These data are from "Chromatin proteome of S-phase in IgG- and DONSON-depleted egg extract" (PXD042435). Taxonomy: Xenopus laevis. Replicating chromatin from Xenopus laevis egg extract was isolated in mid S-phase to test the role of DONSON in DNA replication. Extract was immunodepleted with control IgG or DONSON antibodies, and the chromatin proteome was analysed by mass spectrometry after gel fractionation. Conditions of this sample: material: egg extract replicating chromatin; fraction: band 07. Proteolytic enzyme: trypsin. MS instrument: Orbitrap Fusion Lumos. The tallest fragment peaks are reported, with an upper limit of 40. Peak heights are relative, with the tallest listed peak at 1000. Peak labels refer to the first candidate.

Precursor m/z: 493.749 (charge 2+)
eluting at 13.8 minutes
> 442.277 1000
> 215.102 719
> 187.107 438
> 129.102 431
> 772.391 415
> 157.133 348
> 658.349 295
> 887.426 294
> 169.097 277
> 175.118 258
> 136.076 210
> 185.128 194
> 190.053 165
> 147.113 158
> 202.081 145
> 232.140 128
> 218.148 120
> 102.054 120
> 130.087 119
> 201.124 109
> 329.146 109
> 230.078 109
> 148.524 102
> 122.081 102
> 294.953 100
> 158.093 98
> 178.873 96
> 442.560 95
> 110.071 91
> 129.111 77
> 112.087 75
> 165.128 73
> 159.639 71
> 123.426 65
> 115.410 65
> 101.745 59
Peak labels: [(175.118, "y1"), (232.140, "y2"), (442.277, "y4"), (658.349, "y6"), (772.391, "y7"), (887.426, "y8"), (215.102, "b2"), (329.146, "b3"), (158.093, "y1-NH3"), (187.107, "a2"), (202.081, "int NS"), (230.078, "int DN"), (102.054, "Imm-E"), (112.087, "Imm-R-NH3")]
Shortlist: {"VDNSEPLGR": "almost certain, 99%"}
Chemical formula: C40H67N13O16; Calculated mass: 985.4829 Da; Share of listed intensity explained: 57%; Bond coverage: 6 of 8; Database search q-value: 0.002; Order not fixed by the main ion series: S4-E5, P6-L7